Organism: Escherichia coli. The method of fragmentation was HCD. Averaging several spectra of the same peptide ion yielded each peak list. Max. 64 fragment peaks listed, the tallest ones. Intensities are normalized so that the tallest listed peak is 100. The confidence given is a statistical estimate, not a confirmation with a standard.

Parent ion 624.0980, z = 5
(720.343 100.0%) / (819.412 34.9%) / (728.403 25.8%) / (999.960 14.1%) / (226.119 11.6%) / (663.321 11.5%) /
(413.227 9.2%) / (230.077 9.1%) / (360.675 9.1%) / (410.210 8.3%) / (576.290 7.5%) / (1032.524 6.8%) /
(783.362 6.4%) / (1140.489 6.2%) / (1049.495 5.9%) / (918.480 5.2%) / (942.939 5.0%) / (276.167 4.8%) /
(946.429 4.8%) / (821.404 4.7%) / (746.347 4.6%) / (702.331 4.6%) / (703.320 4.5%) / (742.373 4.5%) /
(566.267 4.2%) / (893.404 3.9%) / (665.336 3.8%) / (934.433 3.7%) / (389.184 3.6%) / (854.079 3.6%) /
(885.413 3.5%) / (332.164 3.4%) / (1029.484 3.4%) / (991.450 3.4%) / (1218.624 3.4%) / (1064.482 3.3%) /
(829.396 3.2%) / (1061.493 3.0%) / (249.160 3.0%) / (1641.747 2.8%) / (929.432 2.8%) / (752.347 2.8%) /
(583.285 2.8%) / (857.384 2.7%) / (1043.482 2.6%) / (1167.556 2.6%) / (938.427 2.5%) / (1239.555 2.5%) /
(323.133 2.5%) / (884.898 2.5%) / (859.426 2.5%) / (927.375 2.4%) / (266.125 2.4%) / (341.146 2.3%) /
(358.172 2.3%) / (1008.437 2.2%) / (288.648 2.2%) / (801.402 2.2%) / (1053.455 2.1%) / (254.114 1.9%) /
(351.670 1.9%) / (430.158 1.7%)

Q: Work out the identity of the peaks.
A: 276.167 [y(2) +TR], 413.227 [y(3) +H], 576.290 [y(4) +Y], 288.648 [y(4)++], 663.321 [y(5) +S], 332.164 [y(5)++], 720.343 [y(6) +G], 360.675 [y(6)++], 819.412 [y(7) +V], 410.210 [y(7)++], 918.480 [y(8) +V], 1032.524 [y(9) +N], 1218.624 [y(11) +SV], 742.373 [y(13)++ +HQ], 1029.484 [y(17)++], 1167.556 [y(19)++ +YL], 430.158 [b(4)], 783.362 [b(7) +KPQ], 946.429 [b(8) +Y], 702.331 [y(6)-H2O], 703.320 [y(6)-NH3], 351.670 [y(6)-H2O++], 801.402 [y(7)-H2O], 665.336 [y(12)-NH3++], 226.119 [internal-PQ], 230.077 [internal-ND], 266.125 [internal-HQ], 358.172 [internal-NDK], 389.184 [internal-PQY]

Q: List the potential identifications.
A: AENDKPQYLSDWWHQSVNVVGSYHTR (prob. 99%)

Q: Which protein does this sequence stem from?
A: Nucleoside-specific channel-forming protein Tsx (tsx, P0A927), residues 23 to 48.

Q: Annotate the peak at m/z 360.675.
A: Ion: y(6)++. m/z: 360.675. Corresponds to the last 6 residues (GSYHTR), charge 2+.